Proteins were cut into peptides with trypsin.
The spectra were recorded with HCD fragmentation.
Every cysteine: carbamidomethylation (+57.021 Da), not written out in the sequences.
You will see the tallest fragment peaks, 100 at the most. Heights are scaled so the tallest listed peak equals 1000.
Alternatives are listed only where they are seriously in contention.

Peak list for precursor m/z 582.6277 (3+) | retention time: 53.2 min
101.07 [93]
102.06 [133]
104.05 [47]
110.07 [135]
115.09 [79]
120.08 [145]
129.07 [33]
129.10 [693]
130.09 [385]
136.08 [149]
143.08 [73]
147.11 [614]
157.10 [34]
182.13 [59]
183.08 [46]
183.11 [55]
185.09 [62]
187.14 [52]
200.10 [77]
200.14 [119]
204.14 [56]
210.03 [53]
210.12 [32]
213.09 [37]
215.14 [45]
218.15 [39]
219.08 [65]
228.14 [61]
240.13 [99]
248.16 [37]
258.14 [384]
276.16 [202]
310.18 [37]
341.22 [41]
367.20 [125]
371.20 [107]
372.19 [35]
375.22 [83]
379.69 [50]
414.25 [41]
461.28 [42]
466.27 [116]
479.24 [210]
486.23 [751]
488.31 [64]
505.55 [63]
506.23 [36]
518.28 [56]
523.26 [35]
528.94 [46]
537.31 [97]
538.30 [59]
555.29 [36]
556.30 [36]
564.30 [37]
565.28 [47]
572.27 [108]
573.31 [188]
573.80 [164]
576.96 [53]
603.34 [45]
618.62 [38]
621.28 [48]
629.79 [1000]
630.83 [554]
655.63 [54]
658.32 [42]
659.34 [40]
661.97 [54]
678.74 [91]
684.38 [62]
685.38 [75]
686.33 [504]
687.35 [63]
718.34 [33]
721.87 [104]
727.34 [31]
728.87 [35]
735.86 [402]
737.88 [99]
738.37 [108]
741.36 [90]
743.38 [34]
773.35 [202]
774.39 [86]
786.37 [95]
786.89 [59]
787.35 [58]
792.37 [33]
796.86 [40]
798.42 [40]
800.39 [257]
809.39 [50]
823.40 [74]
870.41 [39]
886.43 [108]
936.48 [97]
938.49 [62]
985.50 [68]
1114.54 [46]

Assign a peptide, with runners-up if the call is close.
RVDDTRVDADDIVEK
Match confidence: 99%

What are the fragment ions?
mz,ion
629.79,b11²⁺
486.23,b4
129.10,y1-H2O
147.11,y1
630.83,y11²⁺
686.33,b12²⁺
735.86,b13²⁺
130.09,y1-NH3
258.14,y2-H2O
800.39,b14²⁺
479.24,b8²⁺
276.16,y2
120.08,b2-NH3²⁺
102.06,Imm-E
371.20,b3
375.22,y3
488.31,y4
621.28,b11-NH3²⁺
603.34,y5
372.19,b6²⁺
743.38,b6
727.34,b13-NH3²⁺